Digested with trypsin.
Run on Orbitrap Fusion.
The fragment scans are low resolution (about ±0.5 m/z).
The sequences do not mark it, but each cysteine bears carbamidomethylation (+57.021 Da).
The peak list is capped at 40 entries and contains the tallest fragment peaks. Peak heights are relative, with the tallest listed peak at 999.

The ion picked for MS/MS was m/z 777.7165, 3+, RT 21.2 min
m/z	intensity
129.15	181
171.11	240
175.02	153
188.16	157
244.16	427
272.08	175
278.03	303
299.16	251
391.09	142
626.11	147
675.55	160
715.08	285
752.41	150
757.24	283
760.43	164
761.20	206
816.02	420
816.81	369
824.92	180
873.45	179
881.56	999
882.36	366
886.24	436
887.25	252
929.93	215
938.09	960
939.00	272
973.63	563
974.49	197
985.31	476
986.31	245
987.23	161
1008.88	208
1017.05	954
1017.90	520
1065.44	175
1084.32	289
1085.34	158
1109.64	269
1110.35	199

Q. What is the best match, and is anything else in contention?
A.
1) LGQSALLQGNHQVVEMCYQR: confident

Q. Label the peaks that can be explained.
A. 175.02: y1, 626.11: y4, 757.24: y5, 886.24: y6, 985.31: y7, 1084.32: y8, 675.55: y10^2, 761.20: y12^2, 824.92: y13^2, 881.56: y14^2, 938.09: y15^2, 973.63: y16^2, 1017.05: y17^2, 1109.64: y19^2, 171.11: b2, 299.16: b3, 816.02: y13-H2O^2, 887.25: y6 13C, 986.31: y7 13C, 1085.34: y8 13C

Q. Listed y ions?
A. y1, y4, y5, y6, y7, y8, y10, y12, y13, y14, y15, y16, y17 and y19.

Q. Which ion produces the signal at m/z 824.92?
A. It is y13^2 at m/z 824.92: the last 13 residues (QGNHQVVEMCYQR), charge 2+.

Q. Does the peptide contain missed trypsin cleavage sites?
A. Zero missed sites.